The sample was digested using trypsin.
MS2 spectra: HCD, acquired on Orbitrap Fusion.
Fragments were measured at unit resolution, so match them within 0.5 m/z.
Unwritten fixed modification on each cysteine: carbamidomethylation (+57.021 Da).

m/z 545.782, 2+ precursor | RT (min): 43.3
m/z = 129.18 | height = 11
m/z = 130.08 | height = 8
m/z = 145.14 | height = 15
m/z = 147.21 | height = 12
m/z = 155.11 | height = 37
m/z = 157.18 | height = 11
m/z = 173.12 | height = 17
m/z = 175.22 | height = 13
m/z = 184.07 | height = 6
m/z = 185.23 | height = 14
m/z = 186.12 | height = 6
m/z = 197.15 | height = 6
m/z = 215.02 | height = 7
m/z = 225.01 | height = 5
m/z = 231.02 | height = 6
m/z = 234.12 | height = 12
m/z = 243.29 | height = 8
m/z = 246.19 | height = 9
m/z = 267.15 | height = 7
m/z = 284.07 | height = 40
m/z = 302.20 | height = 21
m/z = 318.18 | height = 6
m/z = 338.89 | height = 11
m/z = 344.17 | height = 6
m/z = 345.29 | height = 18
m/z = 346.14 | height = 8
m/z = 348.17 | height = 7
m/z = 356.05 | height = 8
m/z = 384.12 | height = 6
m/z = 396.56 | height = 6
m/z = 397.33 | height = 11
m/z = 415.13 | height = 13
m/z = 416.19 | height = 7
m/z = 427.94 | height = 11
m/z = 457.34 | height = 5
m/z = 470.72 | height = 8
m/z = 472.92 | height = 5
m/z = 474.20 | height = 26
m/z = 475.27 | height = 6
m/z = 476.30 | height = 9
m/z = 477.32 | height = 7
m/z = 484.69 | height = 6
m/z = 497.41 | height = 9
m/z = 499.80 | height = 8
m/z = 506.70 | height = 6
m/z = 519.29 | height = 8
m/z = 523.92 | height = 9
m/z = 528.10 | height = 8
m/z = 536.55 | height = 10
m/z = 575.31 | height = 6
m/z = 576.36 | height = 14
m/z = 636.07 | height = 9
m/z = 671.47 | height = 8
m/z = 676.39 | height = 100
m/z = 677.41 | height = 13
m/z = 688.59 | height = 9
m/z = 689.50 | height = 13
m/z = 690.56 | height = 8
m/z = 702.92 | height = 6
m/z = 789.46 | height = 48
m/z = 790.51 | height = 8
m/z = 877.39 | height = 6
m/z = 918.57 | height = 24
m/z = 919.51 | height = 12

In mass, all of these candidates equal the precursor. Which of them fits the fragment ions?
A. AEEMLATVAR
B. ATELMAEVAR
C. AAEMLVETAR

The answer is B, ATELMAEVAR.

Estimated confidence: almost certain
Annotated peaks: 175.22: y1, 246.19: y2, 345.29: y3, 474.20: y4, 676.39: y6, 338.89: y6++, 789.46: y7, 918.57: y8, 173.12: b2, 302.20: b3, 415.13: b4, 157.18: y1-H2O, 457.34: y4-NH3, 155.11: b2-H2O, 284.07: b3-H2O, 397.33: b4-H2O, 145.14: a2, 475.27: y4 isotope, 677.41: y6 isotope, 790.51: y7 isotope, 919.51: y8 isotope